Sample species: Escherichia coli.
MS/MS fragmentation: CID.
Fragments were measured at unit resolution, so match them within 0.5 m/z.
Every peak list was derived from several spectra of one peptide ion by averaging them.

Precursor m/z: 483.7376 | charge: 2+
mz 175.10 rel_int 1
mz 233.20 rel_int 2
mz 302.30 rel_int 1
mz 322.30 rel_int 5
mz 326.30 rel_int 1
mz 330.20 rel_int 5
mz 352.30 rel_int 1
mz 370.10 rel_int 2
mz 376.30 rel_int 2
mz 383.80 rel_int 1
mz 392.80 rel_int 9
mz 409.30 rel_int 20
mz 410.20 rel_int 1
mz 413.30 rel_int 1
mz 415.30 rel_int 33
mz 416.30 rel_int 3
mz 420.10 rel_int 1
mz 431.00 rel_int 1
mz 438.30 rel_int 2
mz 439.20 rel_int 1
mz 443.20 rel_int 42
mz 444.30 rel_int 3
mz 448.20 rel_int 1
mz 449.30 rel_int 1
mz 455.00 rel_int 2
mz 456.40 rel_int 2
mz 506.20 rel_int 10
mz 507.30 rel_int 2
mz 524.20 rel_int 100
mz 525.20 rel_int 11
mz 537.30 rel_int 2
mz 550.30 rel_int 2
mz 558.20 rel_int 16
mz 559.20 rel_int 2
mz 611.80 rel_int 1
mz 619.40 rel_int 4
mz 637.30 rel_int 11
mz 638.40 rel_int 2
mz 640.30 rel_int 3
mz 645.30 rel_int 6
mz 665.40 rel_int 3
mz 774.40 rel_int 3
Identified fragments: y(2) +FR 322.30; y(3) +S 409.30; y(4) +D 524.20; y(5) +I 637.30; y(6)^2 +F 392.80; b(3) +Q[Gln->pyro-Glu]AF 330.20; b(4) +I 443.20; b(5) +D 558.20; b(6) +S 645.30; y(4)-H2O 506.20; y(5)-H2O 619.40; b(7)-H2O 774.40; y(3) M+1 410.20; b(4) M+1 444.30; y(4) M+1 525.20; b(5) M+1 559.20; y(5) M+1 638.40
First choice: Q[Gln->pyro-Glu]AFIDSFR, probability 99%
Chemical formula: C45H63N11O13 | Monoisotopic mass: 965.4607 Da | Explained intensity: 77% | Bond coverage: 5 of 7 | Source protein: T-protein (tyrA, P07023) | Residues: 337-344 | Species: Escherichia coli